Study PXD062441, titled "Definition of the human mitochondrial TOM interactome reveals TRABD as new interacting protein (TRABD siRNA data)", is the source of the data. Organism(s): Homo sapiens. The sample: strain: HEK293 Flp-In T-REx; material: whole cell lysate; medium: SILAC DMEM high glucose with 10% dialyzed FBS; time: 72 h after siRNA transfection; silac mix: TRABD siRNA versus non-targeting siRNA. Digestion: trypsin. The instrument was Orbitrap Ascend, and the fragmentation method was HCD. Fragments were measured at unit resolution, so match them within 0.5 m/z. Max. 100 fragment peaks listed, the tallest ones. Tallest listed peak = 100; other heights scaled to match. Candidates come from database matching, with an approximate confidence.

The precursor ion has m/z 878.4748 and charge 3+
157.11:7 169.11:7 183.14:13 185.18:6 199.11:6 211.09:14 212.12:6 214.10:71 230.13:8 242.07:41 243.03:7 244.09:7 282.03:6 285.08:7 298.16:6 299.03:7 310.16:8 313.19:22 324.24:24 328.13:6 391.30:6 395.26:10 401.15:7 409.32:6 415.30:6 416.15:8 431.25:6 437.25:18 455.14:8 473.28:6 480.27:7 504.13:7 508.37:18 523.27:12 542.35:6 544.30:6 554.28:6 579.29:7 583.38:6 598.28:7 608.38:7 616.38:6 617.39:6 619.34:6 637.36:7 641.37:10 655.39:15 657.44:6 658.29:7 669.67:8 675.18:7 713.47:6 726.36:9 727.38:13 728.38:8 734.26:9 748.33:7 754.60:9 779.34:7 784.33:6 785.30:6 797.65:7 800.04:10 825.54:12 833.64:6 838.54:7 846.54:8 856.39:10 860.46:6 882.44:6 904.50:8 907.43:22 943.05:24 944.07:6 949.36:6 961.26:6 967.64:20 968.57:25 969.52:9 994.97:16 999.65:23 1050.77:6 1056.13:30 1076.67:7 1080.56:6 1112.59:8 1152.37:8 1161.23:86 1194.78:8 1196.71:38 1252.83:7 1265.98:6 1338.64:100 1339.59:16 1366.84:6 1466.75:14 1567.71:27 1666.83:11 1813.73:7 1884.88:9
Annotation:
480.27  y4
727.38  y6
856.39  y7
1338.64  y12
1466.75  y13
734.26  y13++
1567.71  y14
784.33  y14++
1666.83  y15
907.43  y16++
1884.88  y17
943.05  y17++
999.65  y18++
1056.13  y19++
1161.23  y21++
1196.71  y22++
242.07  b2
313.19  b3
523.27  b5
967.64  b9
797.65  b15++
1194.78  b22++
214.10  a2
608.38  a6
728.38  y6 isotope
1339.59  y12 isotope
Interpretation: [+57.0215]-ALAPLLLAFVTKPNSALESC[+57.0215]SFAR [0.65]